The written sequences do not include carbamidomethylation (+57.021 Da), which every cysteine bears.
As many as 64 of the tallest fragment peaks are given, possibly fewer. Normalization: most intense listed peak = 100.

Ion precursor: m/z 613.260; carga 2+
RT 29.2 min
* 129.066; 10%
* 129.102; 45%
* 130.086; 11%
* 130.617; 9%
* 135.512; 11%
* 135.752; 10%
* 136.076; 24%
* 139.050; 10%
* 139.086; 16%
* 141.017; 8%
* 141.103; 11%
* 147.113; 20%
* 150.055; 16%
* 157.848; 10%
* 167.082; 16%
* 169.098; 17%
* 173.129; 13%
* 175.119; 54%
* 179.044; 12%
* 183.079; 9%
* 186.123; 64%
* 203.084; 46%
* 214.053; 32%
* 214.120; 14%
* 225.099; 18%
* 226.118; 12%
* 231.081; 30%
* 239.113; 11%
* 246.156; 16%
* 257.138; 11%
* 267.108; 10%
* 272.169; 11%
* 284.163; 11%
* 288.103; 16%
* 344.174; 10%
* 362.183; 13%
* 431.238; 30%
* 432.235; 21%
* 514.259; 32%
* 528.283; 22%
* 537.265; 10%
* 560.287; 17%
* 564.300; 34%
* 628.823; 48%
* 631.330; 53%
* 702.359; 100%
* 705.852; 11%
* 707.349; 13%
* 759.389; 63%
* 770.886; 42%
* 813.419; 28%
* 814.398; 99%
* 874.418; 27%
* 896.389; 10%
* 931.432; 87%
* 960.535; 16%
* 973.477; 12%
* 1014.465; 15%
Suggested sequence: M[+15.9949]M[+15.9949]GDGAAQWAR [99%]
Modified residues: oxidation on M1 and oxidation on M2; Chemical formula: C49H76N16O17S2; Calculated monoisotopic mass: 1224.5016 Da; Protein's organism: Cupriavidus metallidurans; Residues whose order the peaks leave open: G5-A6, A7-Q8
Marked peaks:
175.119	y1
231.081	b2-CH4SO
246.156	y2
288.103	b3-CH4SO
432.235	y3
631.330	y5
759.389	y7
874.418	y8
931.432	y9

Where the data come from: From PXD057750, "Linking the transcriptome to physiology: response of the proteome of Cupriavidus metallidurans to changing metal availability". Sample: Cupriavidus metallidurans CH34. The sample was digested using trypsin. Which instrument and fragmentation? Orbitrap Exploris 480 and HCD.